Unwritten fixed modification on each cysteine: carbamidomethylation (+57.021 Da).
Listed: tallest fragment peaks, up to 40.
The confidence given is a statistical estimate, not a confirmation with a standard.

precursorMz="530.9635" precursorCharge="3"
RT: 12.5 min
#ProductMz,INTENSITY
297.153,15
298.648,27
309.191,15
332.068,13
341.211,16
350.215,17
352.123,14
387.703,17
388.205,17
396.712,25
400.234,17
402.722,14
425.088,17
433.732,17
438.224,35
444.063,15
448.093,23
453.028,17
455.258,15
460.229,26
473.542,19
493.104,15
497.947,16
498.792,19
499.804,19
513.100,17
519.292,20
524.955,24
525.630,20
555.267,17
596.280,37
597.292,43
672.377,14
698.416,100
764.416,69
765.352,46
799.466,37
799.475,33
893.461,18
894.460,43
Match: TSGGRHPVTPAGKPTK
Match probability: 0.60
Assignments: 698.416 -> y7, 799.466 -> y8, 400.234 -> y8^2, 596.280 -> b6, 298.648 -> b6^2, 396.712 -> b8^2, 893.461 -> b9, 387.703 -> b8-18^2, 438.224 -> b9-18^2, 524.955 -> precursor-18^3

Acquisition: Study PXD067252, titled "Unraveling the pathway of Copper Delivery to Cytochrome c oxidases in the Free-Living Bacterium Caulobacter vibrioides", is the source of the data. This sample is of Caulobacter vibrioides NA1000 origin. Recorded for this sample: strain: NA1000; material: whole cells. The proteins underwent trypsin digestion. Analysis was carried out on timsTOF Pro.